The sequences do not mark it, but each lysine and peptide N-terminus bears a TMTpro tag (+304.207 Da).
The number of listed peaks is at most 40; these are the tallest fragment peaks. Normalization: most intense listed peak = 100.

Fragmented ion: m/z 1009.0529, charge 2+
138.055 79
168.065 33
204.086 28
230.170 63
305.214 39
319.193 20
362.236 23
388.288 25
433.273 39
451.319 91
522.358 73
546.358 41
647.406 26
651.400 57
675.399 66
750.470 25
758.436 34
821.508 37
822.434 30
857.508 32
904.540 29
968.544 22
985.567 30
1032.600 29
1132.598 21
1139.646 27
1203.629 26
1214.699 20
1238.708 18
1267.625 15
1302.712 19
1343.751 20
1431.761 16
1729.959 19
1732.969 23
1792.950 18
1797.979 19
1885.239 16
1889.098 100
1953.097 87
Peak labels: 451.319 is y1 +K, 522.358 is y2 +A, 651.400 is y3 +E, 750.470 is y4 +V, 821.508 is y5 +A, 968.544 is y6 +M(ox), 362.236 is b1 +G, 433.273 is b2 +A, 546.358 is b3 +L, 675.399 is b4 +E, 822.434 is b5 +M(ox), 1267.625 is b9, 904.540 is y6-CH4SO, 1032.600 is y7-CH4SO, 758.436 is b5-CH4SO, 857.508 is b6-CH4SO, 985.567 is b7-CH4SO, 1132.598 is b8-CH4SO, 1203.629 is b9-CH4SO, 1302.712 is b10-CH4SO, 647.406 is a4, 305.214 is whole tag
Likeliest peptide: GALEM(ox)VQM(ox)AVEAK
Match probability: 0.99
Modifications: oxidation on M5 and oxidation on M8
Error: +1.6 ppm
Backbone bonds with an ion: 11 of 12
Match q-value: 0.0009
From protein: Trafficking protein particle complex subunit 3 (Trappc3, O55013)
Residues: 137-149
Residues the ladder does not order: V6-Q7

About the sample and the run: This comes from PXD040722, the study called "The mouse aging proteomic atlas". Organism of origin: Mus musculus. Experimental condition: strain: C57BL/6J; genotype: wild type; mixed in run: ages 6, 15, 24 and 30 months. Digest: trypsin. The instrument in this experiment was Orbitrap Fusion Lumos.